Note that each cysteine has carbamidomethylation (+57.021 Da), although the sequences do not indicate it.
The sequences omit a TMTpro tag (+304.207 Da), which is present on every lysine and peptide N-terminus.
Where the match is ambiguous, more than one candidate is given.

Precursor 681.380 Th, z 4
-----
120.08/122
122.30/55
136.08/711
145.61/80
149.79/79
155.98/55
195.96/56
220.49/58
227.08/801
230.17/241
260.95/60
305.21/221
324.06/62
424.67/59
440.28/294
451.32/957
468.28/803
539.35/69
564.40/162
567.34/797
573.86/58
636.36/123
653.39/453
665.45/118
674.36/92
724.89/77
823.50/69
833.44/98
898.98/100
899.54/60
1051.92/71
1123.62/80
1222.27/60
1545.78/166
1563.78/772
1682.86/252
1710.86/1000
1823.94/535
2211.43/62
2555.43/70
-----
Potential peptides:
  YLSNVIESHTDFIYATIK | 99%
Mods: only the fixed ones
Elemental formula: C114[13C]14H198N24[15N]4O36
Theoretical neutral mass: 2721.4875 Da
Matched intensity: 64%
Backbone bonds with an ion: 10 of 17
Protein match: Isoleucine--tRNA ligase, cytoplasmic (Iars1, F1LS86)
Residues: 1021-1038
Neutral mass: 2721.491 Da
Stretches of unproven order: L2-E7, S8-H9, Y14-A15
Peak annotations: 120.08 [Imm-F], 136.08 [Imm-Y], 305.21 [tag ion], 440.28 [a1], 451.32 [y1], 468.28 [b1], 564.40 [y2], 665.45 [y3], 674.36 [b9^2], 724.89 [b10^2], 899.54 [y5], 1123.62 [b7], 1545.78 [b11-H2O], 1563.78 [b11], 1682.86 [a12], 1710.86 [b12], 1823.94 [b13]

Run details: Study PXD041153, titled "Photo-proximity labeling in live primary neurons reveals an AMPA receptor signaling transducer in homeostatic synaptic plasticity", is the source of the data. The sample analysed here came from Rattus norvegicus. Digestion enzyme: trypsin. The peptides were measured on Orbitrap Exploris 480. Note that fragments of known charge are reported as if singly charged.